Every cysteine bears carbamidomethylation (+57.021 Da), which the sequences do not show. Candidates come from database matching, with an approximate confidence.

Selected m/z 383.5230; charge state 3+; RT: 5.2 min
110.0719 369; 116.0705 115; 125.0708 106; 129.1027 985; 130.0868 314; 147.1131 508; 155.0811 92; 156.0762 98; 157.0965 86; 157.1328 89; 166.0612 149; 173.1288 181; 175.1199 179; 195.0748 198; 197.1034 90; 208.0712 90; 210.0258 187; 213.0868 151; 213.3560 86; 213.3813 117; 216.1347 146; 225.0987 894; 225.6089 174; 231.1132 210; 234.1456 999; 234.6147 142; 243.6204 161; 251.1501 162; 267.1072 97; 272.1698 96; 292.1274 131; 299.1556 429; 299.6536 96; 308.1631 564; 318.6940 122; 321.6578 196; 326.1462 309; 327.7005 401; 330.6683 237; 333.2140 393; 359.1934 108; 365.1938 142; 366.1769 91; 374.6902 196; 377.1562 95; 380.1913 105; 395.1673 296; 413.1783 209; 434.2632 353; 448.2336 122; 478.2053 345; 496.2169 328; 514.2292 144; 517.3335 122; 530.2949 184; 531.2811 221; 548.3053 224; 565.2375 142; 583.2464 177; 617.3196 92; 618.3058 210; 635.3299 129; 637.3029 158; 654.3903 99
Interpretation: SHTSTSNTVSK (confidence 0.99)
Formula: C45H77N15O20; Monoisotopic mass: 1147.5469 Da; Matched intensity: 52%; Cleavages seen: 9 of 10; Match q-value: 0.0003; Order not shown by the fragments: S1-H2
Marked peaks:
| m/z | ion |
|---|---|
| 147.11 | y(1) +K |
| 234.15 | y(2) +S |
| 333.21 | y(3) +V |
| 434.26 | y(4) +T |
| 548.31 | y(5) +N |
| 225.10 | b(2) +SH |
| 326.15 | b(3) +T |
| 413.18 | b(4) +S |
| 514.23 | b(5) +T |
| 129.10 | y(1)-H2O |
| 130.09 | y(1)-NH3 |
| 216.13 | y(2)-H2O |
| 530.29 | y(5)-H2O |
| 531.28 | y(5)-NH3 |
| 618.31 | y(6)-NH3 |
| 395.17 | b(4)-H2O |
| 496.22 | b(5)-H2O |
| 583.25 | b(6)-H2O |
| 292.13 | b(6)-H2O²⁺ |
| 197.10 | a(2) |
| 110.07 | imm(H) |

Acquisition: The sample material stems from Danio rerio. Sample details: material: gastrointestinal tract. Proteins were subjected to digestion with trypsin. The spectra come from Q Exactive HF, and fragmentation was by HCD.